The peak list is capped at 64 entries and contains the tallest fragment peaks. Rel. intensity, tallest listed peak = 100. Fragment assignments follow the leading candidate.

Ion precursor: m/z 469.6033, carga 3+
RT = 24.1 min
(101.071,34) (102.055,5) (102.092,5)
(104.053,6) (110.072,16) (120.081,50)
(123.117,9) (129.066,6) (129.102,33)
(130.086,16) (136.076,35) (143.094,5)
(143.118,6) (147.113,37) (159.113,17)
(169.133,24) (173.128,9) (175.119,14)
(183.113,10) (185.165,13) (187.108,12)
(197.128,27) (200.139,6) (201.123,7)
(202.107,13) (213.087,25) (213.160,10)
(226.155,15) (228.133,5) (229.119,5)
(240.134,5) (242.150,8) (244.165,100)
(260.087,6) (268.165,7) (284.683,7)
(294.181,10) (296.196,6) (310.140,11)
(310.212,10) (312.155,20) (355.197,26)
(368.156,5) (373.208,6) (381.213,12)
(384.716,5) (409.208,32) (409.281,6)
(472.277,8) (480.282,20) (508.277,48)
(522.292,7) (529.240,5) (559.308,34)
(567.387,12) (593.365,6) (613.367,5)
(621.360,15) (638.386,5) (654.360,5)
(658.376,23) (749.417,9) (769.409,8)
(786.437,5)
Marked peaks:
147.113	y1
244.165	y2
373.208	y3
187.108	y3++
472.277	y4
559.308	y5
658.376	y6
786.437	y7
654.360	y12++
197.128	b2
312.155	b3
409.208	b4
508.277	b5
621.360	b6
749.417	b7
129.102	y1-H2O
130.086	y1-NH3
226.155	y2-H2O
355.197	y3-H2O
769.409	y7-NH3
384.716	y7-H2O++
169.133	a2
381.213	a4
480.282	a5
593.365	a6
185.165	int(VI-CO)
200.139	int(QV-CO)
201.123	int(VE-CO)
213.087	int(PD)
213.160	int(VI)
228.133	int(QV)
229.119	int(VE)
242.150	int(IQ)
310.140	int(PDP)
310.212	int(PVI)
522.292	int(PDPVI)
101.071	imm(Q)
102.055	imm(E)
Candidates, best first:
- VPDPVIQVSVEPK, almost certain, 99%
Elemental formula: C64H107N15O20; Calculated monoisotopic mass: 1405.7817 Da; Mass error: +4.5 ppm; Explained intensity: 71%; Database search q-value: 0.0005; Precursor neutral mass: 1405.788 Da

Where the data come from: The proteins underwent trypsin digestion. Run on Q Exactive, fragmented with HCD.